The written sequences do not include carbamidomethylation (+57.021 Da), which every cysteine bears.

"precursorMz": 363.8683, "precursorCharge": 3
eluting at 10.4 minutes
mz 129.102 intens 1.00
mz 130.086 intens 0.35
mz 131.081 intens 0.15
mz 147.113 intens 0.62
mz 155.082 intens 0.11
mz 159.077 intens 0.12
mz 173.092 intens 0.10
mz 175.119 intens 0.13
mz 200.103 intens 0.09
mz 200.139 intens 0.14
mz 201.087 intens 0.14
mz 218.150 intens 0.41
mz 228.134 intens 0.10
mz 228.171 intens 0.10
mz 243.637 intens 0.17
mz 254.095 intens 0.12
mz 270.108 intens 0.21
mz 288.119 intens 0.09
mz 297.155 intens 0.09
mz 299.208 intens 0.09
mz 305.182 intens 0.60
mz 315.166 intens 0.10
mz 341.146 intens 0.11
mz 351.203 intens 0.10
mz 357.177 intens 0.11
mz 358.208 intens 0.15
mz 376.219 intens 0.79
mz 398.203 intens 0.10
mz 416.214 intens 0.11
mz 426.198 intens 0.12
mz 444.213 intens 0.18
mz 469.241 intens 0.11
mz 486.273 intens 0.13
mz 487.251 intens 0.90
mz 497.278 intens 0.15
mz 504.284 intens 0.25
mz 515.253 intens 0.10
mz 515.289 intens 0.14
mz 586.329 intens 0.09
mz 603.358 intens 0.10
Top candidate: VKAESAQASAK
Confidence: almost certain
PTMs: none
Formula: C45H80N14O17
Share of listed intensity explained: 72%
Backbone bonds with an ion: 6 of 10
Interpreted peaks:
y1-H2O 129.102
y5-NH3 487.251
y4 376.219
y1 147.113
y3 305.182
y2 218.150
y1-NH3 130.086
int(AES-H2O) 270.108
y5-H2O²⁺ 243.637
int(SA-CO) 131.081
y4-H2O 358.208
int(AE) 201.087
y2-H2O 200.139
int(SA) 159.077
int(KAES) 416.214
int(AE-CO) 173.092
b2 228.171
int(AQ) 200.103
int(AES) 288.119
b3 299.208

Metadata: Material from Homo sapiens was analysed. Conditions of this sample: clinical group: histologically normal; time: adult; material: colon; extract: SDS-PAGE gel protein fractionation; method: gel fractionation, LTQ Orbitrap Elite; fraction: 12. Protease for the digest: trypsin. Fragmentation | HCD.